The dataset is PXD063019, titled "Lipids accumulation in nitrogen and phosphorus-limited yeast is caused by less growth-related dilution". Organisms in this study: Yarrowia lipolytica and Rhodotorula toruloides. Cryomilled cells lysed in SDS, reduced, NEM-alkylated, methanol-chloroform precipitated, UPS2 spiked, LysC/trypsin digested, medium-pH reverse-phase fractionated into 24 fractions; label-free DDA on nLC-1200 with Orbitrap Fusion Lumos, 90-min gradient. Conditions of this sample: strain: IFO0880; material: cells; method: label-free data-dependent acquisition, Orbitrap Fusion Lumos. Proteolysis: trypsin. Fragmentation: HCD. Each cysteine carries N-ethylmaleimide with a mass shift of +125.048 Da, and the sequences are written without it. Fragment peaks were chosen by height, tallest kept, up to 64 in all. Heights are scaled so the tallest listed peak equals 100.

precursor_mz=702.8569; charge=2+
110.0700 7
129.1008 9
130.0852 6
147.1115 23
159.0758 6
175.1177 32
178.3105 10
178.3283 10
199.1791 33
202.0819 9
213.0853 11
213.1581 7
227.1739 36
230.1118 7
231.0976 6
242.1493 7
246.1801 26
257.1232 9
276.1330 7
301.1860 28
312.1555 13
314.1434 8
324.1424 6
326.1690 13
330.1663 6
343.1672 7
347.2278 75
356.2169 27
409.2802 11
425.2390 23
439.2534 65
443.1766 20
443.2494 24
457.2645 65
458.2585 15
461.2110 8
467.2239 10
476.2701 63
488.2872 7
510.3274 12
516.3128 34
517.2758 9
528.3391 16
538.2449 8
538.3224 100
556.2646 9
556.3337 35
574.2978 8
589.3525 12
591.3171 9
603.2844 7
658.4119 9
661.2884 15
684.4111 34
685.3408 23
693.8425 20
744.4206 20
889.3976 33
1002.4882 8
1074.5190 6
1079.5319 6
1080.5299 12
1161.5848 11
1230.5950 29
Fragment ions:
y1 +R: 175.1177
y4 +LID: 516.3128
y6 +LD: 744.4206
y10: 1161.5848
b6: 661.2884
b8 +LD: 889.3976
b9 +L: 1002.4882
b11 +ID: 1230.5950
b3-NH3: 314.1434
p-H2O++: 693.8425
Matches:
1. SRSNTDLDLIDR [90%]
Modifications: none
Formula: C56H97N19O23
Monoisotopic mass: 1403.7005 Da
Bonds covered: 5 of 11
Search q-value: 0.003
Measured neutral mass: 1403.699 Da